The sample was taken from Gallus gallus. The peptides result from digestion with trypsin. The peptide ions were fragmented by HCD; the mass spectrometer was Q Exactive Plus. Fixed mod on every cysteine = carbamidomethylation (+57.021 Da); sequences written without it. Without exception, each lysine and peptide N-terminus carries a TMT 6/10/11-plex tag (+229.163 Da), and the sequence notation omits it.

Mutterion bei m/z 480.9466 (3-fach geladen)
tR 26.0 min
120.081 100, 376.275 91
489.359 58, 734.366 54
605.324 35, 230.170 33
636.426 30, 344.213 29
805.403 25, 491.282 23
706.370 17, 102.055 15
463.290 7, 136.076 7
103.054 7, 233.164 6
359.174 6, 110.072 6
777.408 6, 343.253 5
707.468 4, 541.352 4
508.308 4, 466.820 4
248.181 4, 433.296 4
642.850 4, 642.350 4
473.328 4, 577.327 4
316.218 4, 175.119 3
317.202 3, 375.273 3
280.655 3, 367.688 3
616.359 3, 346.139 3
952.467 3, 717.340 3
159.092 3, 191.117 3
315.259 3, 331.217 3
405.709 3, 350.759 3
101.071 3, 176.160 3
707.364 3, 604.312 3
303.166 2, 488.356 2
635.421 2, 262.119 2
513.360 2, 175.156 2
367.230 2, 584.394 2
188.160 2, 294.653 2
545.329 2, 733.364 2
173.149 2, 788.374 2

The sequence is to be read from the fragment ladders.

The 3+ precursor ion, m/z 480.9466, has neutral mass 1439.818 Da.

From a start of water plus a proton (19.018), the y ions read from the C-terminal end:
y1 376.275: +357.257 = K(+229.16)
y2 489.359: +113.084 = L/I
y3 636.426: +147.067 = F
y4 707.468: +71.042 = A
Remainder from the last y ion to MH+: 733.36 = a gap, left open

b series, reading in from the N-terminus, initial value a proton (1.007):
b1 344.213: +343.206 = N with the terminal +229.16
b2 491.282: +147.069 = F
b3 605.324: +114.042 = N
b4 734.366: +129.042 = E
b5 805.403: +71.037 = A
b6 952.467: +147.064 = F
Subtract the last b ion from the whole peptide (MH+, less water): 470.35 = a gap that may be K(+229.16) + L/I (this step gives no order)

Result: NFNEAFLK, 1439.818 Da (calculated). The mass differences alone cannot distinguish L from I.

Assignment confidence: 99%
Fragment ions: 102.055 -> imm E | 120.081 -> imm F | 230.170 -> tag ion | 262.119 -> int(FN) | 316.218 -> a1 | 344.213 -> b1 | 376.275 -> y1 | 463.290 -> a2 | 489.359 -> y2 | 491.282 -> b2 | 577.327 -> a3 | 605.324 -> b3 | 636.426 -> y3 | 706.370 -> a4 | 707.468 -> y4 | 717.340 -> b4-NH3 | 734.366 -> b4 | 777.408 -> a5 | 788.374 -> b5-NH3 | 805.403 -> b5 | 952.467 -> b6